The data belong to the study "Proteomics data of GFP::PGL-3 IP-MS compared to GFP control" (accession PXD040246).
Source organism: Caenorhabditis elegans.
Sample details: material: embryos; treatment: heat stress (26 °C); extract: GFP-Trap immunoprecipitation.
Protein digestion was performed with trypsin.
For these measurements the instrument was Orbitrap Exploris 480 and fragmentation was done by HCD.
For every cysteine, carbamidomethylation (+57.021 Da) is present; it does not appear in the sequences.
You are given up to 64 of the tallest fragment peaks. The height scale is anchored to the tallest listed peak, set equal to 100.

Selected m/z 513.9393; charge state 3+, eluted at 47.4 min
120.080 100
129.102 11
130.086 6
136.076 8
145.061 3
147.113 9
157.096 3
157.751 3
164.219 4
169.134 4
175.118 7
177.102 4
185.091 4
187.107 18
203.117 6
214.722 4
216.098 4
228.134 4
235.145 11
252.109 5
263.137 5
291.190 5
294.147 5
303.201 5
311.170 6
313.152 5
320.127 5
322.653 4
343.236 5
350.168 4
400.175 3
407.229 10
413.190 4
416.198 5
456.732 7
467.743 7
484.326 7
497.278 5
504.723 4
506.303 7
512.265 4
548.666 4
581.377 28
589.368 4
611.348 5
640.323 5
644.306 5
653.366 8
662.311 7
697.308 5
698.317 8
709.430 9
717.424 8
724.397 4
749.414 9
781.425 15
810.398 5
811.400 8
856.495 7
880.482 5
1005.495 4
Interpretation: DGFINHFQPPLVR
Confidence in the match: 99%
Other contenders: none close
PTMs: none; Molecular formula: C72H106N20O18; Monoisotopic mass: 1538.7994 Da; Error: -2.2 ppm; Explained intensity: 39%; Cleavages seen: 7 of 12; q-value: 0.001; Taxon: Caenorhabditis elegans; Stretches of unproven order: D1-F3, I4-N5, P10-V12
What each peak is:
120.080 100 imm(F)
129.102 11 n/a
130.086 6 n/a
136.076 8 n/a
145.061 3 a2
147.113 9 n/a
157.096 3 n/a
157.751 3 n/a
164.219 4 n/a
169.134 4 n/a
175.118 7 y1
177.102 4 n/a
185.091 4 n/a
187.107 18 n/a
203.117 6 n/a
214.722 4 n/a
216.098 4 n/a
228.134 4 n/a
235.145 11 n/a
252.109 5 n/a
263.137 5 n/a
291.190 5 y5++
294.147 5 n/a
303.201 5 n/a
311.170 6 n/a
313.152 5 n/a
320.127 5 b3
322.653 4 n/a
343.236 5 n/a
350.168 4 n/a
400.175 3 n/a
407.229 10 n/a
413.190 4 int HFQ
416.198 5 b7++
456.732 7 n/a
467.743 7 n/a
484.326 7 y4
497.278 5 y8++
504.723 4 n/a
506.303 7 n/a
512.265 4 n/a
548.666 4 n/a
581.377 28 y5
589.368 4 n/a
611.348 5 n/a
640.323 5 n/a
644.306 5 n/a
653.366 8 n/a
662.311 7 n/a
697.308 5 n/a
698.317 8 n/a
709.430 9 y6
717.424 8 n/a
724.397 4 n/a
749.414 9 n/a
781.425 15 n/a
810.398 5 n/a
811.400 8 n/a
856.495 7 y7
880.482 5 n/a
1005.495 4 n/a